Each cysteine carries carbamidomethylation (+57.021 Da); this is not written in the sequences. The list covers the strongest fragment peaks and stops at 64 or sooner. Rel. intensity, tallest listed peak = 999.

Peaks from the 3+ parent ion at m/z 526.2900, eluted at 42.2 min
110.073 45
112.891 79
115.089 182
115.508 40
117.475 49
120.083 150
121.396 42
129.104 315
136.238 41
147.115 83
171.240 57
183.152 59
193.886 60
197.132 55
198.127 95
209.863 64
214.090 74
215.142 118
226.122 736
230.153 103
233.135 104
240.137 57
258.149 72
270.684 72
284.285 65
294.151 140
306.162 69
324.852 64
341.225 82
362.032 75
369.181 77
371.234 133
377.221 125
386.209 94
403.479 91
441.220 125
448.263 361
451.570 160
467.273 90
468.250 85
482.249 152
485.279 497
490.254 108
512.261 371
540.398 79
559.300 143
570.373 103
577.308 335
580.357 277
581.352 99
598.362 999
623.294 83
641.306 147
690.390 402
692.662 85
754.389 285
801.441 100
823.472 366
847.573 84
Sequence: KEQVLPQLEAFM[+15.9949]K
Estimated confidence: very high
Also possible: n/a
Modifications: oxidation on M12
Elemental formula: C71H117N17O21S
Calculated monoisotopic mass: 1575.8331 Da
Error: +9.6 ppm
Share of listed intensity explained: 72%
Protein: UPF0415 protein C7orf25 (C7orf25, Q9BPX7)
Residues: 285-297
Organism: Homo sapiens
Observed mass: 1575.848 Da
Assigned peaks:
120.08	F immonium
129.10	y1-H2O
147.12	y1
198.13	int(PQ-CO)
226.12	int(PQ)
230.15	a2
240.14	b2-H2O
258.15	b2
294.15	y2
341.23	int(QVL)
369.18	b3-NH3
377.22	y3-CH4SO
386.21	b3
441.22	y3
448.26	y4-CH4SO
467.27	b4-H2O
468.25	b4-NH3
485.28	b4
490.25	y8++
512.26	y4
577.31	y5-CH4SO
580.36	b5-H2O
598.36	b5
623.29	y5-H2O
641.31	y5
690.39	y6-CH4SO
754.39	y6
823.47	b7

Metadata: Source species: Homo sapiens. Protease: trypsin. Which fragmentation method? HCD.